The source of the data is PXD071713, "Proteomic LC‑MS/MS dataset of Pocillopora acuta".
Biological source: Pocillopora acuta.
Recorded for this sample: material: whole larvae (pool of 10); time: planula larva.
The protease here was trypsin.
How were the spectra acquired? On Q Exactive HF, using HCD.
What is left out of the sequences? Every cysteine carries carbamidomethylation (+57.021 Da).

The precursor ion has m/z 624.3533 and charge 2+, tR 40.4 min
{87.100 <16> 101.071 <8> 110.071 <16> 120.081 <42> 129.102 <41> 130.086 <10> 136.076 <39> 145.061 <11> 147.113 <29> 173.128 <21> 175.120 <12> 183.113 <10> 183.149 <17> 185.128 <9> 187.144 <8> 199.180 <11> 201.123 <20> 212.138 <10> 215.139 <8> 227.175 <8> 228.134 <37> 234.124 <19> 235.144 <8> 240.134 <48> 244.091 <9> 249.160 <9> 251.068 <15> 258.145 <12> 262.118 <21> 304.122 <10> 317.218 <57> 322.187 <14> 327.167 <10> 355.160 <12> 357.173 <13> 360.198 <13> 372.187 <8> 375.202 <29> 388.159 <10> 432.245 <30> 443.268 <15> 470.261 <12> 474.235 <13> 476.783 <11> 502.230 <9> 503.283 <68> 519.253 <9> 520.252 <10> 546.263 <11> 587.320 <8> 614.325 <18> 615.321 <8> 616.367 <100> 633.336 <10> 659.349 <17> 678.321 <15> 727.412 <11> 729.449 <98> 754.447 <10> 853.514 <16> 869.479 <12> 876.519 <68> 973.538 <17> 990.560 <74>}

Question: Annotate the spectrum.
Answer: 147.113 is y1, 317.218 is y3, 432.245 is y4, 503.283 is y5, 616.367 is y6, 729.449 is y7, 876.519 is y8, 990.560 is y9, 145.061 is b2, 258.145 is b3, 372.187 is b4, 519.253 is b5, 129.102 is y1-H2O, 130.086 is y1-NH3, 973.538 is y9-NH3, 240.134 is b3-H2O, 355.160 is b4-NH3, 502.230 is b5-NH3, 614.325 is b6-H2O, 727.412 is b7-H2O, 173.128 is SI-CO internal, 183.113 is SI-H2O internal, 185.128 is IA internal, 199.180 is LI-CO internal, 201.123 is SI internal, 227.175 is LI internal, 228.134 is IN internal, 234.124 is NF-CO internal, 244.091 is ADG internal, 262.118 is NF internal, 375.202 is INF internal, 120.081 is imm(F)

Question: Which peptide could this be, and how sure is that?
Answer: GSINFLIADGLK [high, 99%]

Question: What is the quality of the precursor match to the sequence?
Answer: The calculated value is m/z 624.3533, and the resulting error is -0.1 ppm.